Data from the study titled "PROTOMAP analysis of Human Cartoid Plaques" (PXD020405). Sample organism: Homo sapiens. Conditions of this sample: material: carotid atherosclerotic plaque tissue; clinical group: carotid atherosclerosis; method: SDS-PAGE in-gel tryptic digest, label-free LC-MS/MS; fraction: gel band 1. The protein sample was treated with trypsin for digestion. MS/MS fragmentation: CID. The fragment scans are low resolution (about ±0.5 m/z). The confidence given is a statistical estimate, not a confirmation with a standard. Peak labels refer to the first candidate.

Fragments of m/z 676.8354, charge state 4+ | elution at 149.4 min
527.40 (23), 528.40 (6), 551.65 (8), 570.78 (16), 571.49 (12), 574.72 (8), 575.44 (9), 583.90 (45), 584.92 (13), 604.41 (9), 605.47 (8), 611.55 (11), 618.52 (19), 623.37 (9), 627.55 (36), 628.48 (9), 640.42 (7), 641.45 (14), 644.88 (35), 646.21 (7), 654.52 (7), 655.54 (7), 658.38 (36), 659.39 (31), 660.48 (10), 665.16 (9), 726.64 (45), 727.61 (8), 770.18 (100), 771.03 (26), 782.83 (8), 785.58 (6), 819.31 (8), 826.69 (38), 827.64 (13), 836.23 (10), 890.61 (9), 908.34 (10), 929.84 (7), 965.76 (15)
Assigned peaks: 785.58 = y6 | 570.78 = y9^2 +NQL | 770.18 = y13^2 | 826.69 = y14^2 +L | 551.65 = y14^3 | 908.34 = y15^2 +Y | 965.76 = y16^2 +D | 646.21 = b5 | 527.40 = b8^2 +EDY | 583.90 = b9^2 +L | 782.83 = b13^2 | 627.55 = b10^2 or y10^2 | 726.64 = y12^2 or b12^2
Interpretation: R[Methyl]M[Oxidation]PC[Carbamidomethyl]AEDYLSVVLNQLC[Carbamidomethyl]VLHEK
Probability correct: 0.20
Next best: RM[Oxidation]PC[Carbamidomethyl]AE[Methyl]DYLSVVLNQLC[Carbamidomethyl]VLHEK 0.05; R[Methyl]MP[Oxidation]C[Carbamidomethyl]AEDYLSVVLNQLC[Carbamidomethyl]VLHEK 0.05; other 0.70